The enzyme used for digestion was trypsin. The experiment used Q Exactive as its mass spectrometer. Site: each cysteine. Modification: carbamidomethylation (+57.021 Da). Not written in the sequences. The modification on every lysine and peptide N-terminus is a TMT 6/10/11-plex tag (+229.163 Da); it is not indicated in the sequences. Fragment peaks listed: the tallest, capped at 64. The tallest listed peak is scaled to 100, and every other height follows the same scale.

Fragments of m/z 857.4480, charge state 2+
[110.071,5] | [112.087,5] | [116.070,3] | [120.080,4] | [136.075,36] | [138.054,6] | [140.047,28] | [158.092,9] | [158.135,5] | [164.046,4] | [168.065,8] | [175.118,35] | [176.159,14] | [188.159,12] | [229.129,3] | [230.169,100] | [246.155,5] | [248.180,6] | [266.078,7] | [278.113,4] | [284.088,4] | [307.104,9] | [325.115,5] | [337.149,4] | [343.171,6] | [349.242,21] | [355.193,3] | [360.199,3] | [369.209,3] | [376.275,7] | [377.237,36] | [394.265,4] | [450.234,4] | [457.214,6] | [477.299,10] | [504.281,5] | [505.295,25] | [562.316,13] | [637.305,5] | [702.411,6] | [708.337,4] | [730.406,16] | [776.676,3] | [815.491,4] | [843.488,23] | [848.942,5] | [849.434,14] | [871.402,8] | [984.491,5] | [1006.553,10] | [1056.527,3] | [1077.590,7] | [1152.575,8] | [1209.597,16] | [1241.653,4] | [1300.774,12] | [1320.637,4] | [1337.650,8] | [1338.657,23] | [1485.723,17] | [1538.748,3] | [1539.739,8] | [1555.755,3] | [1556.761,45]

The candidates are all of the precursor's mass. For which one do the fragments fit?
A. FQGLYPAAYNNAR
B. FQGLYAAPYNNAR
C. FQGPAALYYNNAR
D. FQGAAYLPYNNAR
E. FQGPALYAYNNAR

The answer is E, FQGPALYAYNNAR.

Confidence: firm
Peak annotations: imm R-NH3 at 112.087, imm F at 120.080, imm Y at 136.075, y1-NH3 at 158.092, y1 at 175.118, y2-NH3 at 229.129, tag ion at 230.169, y2 at 246.155, internal-YN at 278.113, y3-NH3 at 343.171, a1 at 349.242, y3 at 360.199, b1 at 377.237, y4-NH3 at 457.214, a2 at 477.299, b2 at 505.295, b3 at 562.316, y5 at 637.305, a5 at 702.411, y6 at 708.337, b5 at 730.406, a6 at 815.491, b6 at 843.488, y7 at 871.402, y8 at 984.491, b7 at 1006.553, b8 at 1077.590, y10 at 1152.575, y11 at 1209.597, y12-NH3 at 1320.637, y12 at 1337.650